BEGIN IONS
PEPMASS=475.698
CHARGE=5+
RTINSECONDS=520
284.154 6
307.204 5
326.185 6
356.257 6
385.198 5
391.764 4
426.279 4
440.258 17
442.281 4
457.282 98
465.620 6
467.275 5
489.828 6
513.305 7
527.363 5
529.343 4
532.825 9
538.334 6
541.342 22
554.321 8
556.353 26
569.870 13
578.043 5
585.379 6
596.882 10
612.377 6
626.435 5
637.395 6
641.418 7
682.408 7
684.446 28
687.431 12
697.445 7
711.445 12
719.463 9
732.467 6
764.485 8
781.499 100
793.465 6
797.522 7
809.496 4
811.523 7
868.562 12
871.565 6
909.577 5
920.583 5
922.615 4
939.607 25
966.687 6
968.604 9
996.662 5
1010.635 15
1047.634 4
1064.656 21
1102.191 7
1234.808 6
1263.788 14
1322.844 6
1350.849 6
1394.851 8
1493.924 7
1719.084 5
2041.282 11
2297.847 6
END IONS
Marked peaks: 284.154 int PSV | 356.257 int KKV | 440.258 y4-NH3 | 457.282 y4 | 532.825 y10^2+ | 556.353 y5 | 596.882 y11^2+ | 684.446 y6 | 687.431 y20^3+ | 764.485 y7-NH3 | 781.499 y7 | 909.577 y17^2+ | 1047.634 y10-NH3 | 1064.656 y10 | 1263.788 y12
Likeliest peptide: TAAAGGKKVKKAAKPSVPKVPKGR - 0.90
Modifications: none; Molecular formula: C106H192N34O27; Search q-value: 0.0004; Protein match: Histone H1.10 (H1-10, Q92522); Residues: 189-212; Protein's organism: Homo sapiens; Observed mass: 2373.454 Da

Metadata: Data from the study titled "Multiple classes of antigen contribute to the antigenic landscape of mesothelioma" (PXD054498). Sample: Homo sapiens. Sample details: material: pleural effusion cells; clinical group: epithelioid malignant pleural mesothelioma; extract: HLA class I peptides (W6/32 immunoprecipitation). Peptides analyzed as is, no protease digest. Spectrometer: Bruker Daltonics timsTOF series.